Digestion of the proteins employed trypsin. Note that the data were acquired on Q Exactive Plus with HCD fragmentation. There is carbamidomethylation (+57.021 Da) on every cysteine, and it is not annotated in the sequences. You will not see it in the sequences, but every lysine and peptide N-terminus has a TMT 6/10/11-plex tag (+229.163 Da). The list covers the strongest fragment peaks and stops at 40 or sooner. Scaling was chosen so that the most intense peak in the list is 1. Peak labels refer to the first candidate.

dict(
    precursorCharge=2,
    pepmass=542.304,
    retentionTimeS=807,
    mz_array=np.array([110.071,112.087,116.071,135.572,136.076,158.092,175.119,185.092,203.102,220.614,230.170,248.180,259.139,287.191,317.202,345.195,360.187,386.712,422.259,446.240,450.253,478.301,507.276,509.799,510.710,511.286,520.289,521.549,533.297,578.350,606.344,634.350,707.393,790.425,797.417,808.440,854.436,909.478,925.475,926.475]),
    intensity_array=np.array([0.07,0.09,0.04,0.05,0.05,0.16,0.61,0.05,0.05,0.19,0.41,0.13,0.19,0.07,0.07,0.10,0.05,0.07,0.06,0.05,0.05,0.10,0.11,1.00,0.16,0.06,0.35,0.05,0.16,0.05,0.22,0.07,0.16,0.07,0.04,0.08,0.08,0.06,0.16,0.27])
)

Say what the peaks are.
175.119 y_1 | 634.350 y_6 | 797.417 y_7 | 287.191 b_1 | 450.253 b_2 | 507.276 b_3 | 606.344 b_4 | 707.393 b_5 | 808.440 b_6 | 909.478 b_7 | 158.092 y_1-NH3 | 259.139 y_2-NH3 | 360.187 y_3-NH3 | 790.425 b_6-H2O | 422.259 a_2 | 578.350 a_4 | 533.297 parent-H2O(2+) | 112.087 immonium R-NH3 | 136.076 immonium Y | 230.170 intact tag

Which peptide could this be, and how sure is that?
- GYGVTTTR [almost certain, 99%]

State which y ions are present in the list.
y1, y6 and y7.